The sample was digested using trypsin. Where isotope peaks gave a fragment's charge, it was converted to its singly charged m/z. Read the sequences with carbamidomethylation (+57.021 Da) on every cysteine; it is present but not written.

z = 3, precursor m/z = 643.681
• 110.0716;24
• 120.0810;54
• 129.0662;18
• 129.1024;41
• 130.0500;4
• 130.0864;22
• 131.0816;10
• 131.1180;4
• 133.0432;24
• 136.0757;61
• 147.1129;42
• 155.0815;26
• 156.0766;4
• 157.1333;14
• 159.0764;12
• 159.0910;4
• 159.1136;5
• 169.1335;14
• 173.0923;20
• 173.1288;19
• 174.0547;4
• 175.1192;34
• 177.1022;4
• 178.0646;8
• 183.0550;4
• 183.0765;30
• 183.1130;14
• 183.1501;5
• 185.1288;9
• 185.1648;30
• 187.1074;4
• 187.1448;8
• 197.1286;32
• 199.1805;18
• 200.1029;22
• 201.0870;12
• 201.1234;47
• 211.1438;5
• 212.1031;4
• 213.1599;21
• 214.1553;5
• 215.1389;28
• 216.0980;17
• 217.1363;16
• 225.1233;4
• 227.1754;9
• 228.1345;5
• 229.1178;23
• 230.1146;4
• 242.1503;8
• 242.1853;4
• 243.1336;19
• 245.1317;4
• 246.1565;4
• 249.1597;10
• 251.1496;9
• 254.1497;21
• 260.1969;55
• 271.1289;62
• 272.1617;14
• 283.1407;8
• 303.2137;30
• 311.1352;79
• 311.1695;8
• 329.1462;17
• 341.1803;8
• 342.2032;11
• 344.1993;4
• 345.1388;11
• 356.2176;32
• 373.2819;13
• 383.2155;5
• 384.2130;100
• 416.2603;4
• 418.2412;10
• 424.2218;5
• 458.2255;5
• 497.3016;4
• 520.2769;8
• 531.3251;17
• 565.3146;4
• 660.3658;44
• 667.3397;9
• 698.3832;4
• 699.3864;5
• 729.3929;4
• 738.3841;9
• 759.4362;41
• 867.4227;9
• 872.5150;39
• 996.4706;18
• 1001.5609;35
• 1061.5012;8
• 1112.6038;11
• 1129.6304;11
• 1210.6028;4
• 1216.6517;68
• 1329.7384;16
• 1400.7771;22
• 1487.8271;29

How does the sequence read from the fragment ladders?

The precursor's neutral mass is 1928.021 Da, given m/z 643.681 and charge 3+.

y series, C-terminal residue first, counted from water plus a proton (19.018):
y1 147.1129: +128.0951 = K
y2 303.2137: +156.1008 = R
y3 418.2412: +115.0275 = D
y4 531.3251: +113.0839 = L/I
y5 660.3658: +129.0407 = E
y6 759.4362: +99.0704 = V
y7 872.5150: +113.0788 = L/I
y8 1001.5609: +129.0459 = E
y9 1129.6304: +128.0695 = Q
y10 1216.6517: +87.0213 = S
y11 1329.7384: +113.0867 = L/I
y12 1400.7771: +71.0387 = A
The last y ion falls 528.25 short of MH+, which corresponds to a stretch that the mass alone does not identify

b-ion series, N-terminus onward, starting at 1.007 (a proton):
b2 201.0870: +200.0797 = a mass that would fit A + E
b3 329.1462: +128.0592 = Q

Across the two ladders, b 329.1462 to the complement of y 1400.7771: 200.11 = a mass that would fit L/I + S, or T + V

These steps get as far as <200.0797>Q<200.11>ALSQELVELDRK, leaving the gaps open. Leu and Ile weigh the same, so both are written L.

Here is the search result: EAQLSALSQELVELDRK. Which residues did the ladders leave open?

Gap 200.0797 -> EA (200.080)
Gap 200.11 -> LS (200.116)
Calculated mass 1928.021 Da; observed 1928.021 Da.

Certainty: 99%
Identified fragments:
129.1024 y1-H2O+
130.0864 y1-NH3+
147.1129 y1+
173.0923 a2+
183.0765 b2-H2O+
201.0870 b2+
254.1497 LSA-H2O internal
272.1617 LSA internal
303.2137 y2+
311.1352 b3-H2O+
329.1462 b3+
342.2032 ELV internal
345.1388 SQE internal
418.2412 y3+
424.2218 b4-H2O+
458.2255 LSQE internal
531.3251 y4+
565.3146 y9++
660.3658 y5+
759.4362 y6+
872.5150 y7+
1001.5609 y8+
1112.6038 y9-NH3+
1129.6304 y9+
1216.6517 y10+
1329.7384 y11+
1400.7771 y12+